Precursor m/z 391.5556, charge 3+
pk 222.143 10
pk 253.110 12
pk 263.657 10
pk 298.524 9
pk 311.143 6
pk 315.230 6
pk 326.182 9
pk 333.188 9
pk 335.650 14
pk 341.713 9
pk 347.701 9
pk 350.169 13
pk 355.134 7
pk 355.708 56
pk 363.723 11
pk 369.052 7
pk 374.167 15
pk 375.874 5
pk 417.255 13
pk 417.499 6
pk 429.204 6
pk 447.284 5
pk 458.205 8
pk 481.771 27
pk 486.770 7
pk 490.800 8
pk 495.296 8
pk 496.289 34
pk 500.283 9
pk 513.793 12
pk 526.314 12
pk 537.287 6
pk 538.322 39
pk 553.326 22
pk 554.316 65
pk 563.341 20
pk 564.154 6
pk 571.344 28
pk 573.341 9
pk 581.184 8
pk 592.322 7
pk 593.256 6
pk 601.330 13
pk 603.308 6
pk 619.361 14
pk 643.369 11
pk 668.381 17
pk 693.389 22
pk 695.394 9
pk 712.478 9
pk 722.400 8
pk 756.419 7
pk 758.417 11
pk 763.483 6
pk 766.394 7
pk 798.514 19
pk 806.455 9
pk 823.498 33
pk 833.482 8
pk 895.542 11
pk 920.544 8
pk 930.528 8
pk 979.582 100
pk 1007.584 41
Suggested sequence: RLFHRIPSF - 99%
Mods: none
Mass error: -14.0 ppm
Cleavages seen: 6 of 8
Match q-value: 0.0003
From protein: Zinc phosphodiesterase ELAC protein 1 (ELAC1, Q9H777)
Protein's organism: Homo sapiens
Order not fixed by the main ion series: R1-F3
Fragment ions: 253.110 [y2]; 350.169 [y3]; 355.708 [b5++]; 417.255 [b3]; 495.296 [b8-H2O++]; 500.283 [y8-NH3++]; 526.314 [a4]; 537.287 [b4-NH3]; 554.316 [b4]; 601.330 [y5-H2O]; 619.361 [y5]; 693.389 [b5-NH3]; 756.419 [y6]; 806.455 [b6-NH3]; 823.498 [b6]; 920.544 [b7]; 979.582 [a8]; 1007.584 [b8]

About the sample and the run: Source organism: Homo sapiens. The experiment did not involve protease digestion of the sample. Source instrument: Bruker Daltonics timsTOF series.